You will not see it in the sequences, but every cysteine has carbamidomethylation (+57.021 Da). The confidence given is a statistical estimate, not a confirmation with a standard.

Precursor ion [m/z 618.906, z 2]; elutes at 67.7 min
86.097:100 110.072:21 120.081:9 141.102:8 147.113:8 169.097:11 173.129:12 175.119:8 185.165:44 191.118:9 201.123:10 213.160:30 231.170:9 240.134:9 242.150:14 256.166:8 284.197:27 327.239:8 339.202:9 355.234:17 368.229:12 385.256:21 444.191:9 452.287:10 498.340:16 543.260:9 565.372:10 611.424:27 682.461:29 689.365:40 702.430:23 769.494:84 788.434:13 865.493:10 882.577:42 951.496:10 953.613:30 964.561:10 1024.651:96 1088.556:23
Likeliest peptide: IVAALSAIIPIR
How sure: high, 99%
PTMs: none | Explained intensity: 68% | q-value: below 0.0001 | Source protein: Cytidylate kinase (rpsA, A0A0B7GP67) | Neutral mass: 1235.797 Da | Residues the ladder does not order: I1-V2, P10-I11
Matched peaks:
imm L/I 86.097
y_1 175.119
a_2 185.165
b_2 213.160
internal VAA 242.150
internal AAL 256.166
b_3 284.197
a_4 327.239
b_4 355.234
y_3-17 368.229
y_3 385.256
y_4 498.340
y_5 611.424
y_6 682.461
y_7 769.494
y_8 882.577
y_9 953.613
y_10 1024.651
Apparently also in the isolation window: LSPAAVLLHYVPSGMAVK (3+), giving y_1 147.113, b_2 201.123, y_7 689.365, y_8 788.434, y_9 951.496, y_10 1088.556

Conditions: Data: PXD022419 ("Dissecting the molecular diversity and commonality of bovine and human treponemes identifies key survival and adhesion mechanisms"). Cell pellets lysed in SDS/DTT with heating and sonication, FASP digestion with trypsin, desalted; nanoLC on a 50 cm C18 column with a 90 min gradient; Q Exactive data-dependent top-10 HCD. Sample details: organism: Treponema phagedenis; material: cell pellet. Digestion: trypsin. Analysis was carried out on Q Exactive.